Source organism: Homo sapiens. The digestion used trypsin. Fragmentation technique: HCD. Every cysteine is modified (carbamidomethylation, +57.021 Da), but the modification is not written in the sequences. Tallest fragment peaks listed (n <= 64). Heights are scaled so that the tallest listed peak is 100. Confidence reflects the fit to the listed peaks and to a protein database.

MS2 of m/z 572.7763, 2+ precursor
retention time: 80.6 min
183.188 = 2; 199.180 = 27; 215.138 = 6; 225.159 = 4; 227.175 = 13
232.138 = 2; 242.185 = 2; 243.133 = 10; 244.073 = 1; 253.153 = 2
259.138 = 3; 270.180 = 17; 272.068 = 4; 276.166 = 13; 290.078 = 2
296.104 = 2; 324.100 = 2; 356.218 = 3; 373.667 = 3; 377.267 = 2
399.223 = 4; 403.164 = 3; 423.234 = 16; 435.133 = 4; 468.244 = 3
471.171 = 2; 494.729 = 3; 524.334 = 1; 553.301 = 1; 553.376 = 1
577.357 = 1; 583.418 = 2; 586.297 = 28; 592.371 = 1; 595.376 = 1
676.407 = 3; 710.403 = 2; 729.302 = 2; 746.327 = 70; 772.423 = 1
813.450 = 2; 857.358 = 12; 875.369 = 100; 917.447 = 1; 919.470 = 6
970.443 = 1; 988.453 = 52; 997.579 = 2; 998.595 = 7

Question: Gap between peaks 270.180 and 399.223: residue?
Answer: gap=129.043; residue=glutamate (E); residue mass=129.043

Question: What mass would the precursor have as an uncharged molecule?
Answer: Subtract 1.00728 from the m/z and multiply the result by 2: 1143.538 Da.

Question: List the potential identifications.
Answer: (carb)-LLECYFTR [0.99]

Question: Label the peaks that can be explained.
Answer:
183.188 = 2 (unassigned); 199.180 = 27 (unassigned); 215.138 = 6 (int. LE-CO); 225.159 = 4 (unassigned); 227.175 = 13 (unassigned)
232.138 = 2 (unassigned); 242.185 = 2 (a2); 243.133 = 10 (int. LE); 244.073 = 1 (unassigned); 253.153 = 2 (unassigned)
259.138 = 3 (y2-NH3); 270.180 = 17 (b2); 272.068 = 4 (int. EC-H2O); 276.166 = 13 (y2); 290.078 = 2 (int. EC)
296.104 = 2 (int. CY-CO); 324.100 = 2 (int. CY); 356.218 = 3 (unassigned); 373.667 = 3 (y5^2); 377.267 = 2 (unassigned)
399.223 = 4 (b3); 403.164 = 3 (int. LEC); 423.234 = 16 (y3); 435.133 = 4 (unassigned); 468.244 = 3 (unassigned)
471.171 = 2 (int. CYF); 494.729 = 3 (y7^2); 524.334 = 1 (unassigned); 553.301 = 1 (unassigned); 553.376 = 1 (unassigned)
577.357 = 1 (unassigned); 583.418 = 2 (unassigned); 586.297 = 28 (y4); 592.371 = 1 (unassigned); 595.376 = 1 (unassigned)
676.407 = 3 (unassigned); 710.403 = 2 (unassigned); 729.302 = 2 (y5-NH3); 746.327 = 70 (y5); 772.423 = 1 (unassigned)
813.450 = 2 (unassigned); 857.358 = 12 (y6-H2O); 875.369 = 100 (y6); 917.447 = 1 (unassigned); 919.470 = 6 (unassigned)
970.443 = 1 (unassigned); 988.453 = 52 (y7); 997.579 = 2 (unassigned); 998.595 = 7 (unassigned)

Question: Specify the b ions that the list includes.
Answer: b2 and b3.

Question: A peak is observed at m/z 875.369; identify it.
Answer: The peak at m/z 875.369 comes from y6, that is, the last 6 residues (ECYFTR), charge 1+.

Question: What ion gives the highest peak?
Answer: m/z 875.369 is y6: the last 6 residues (ECYFTR), charge 1+.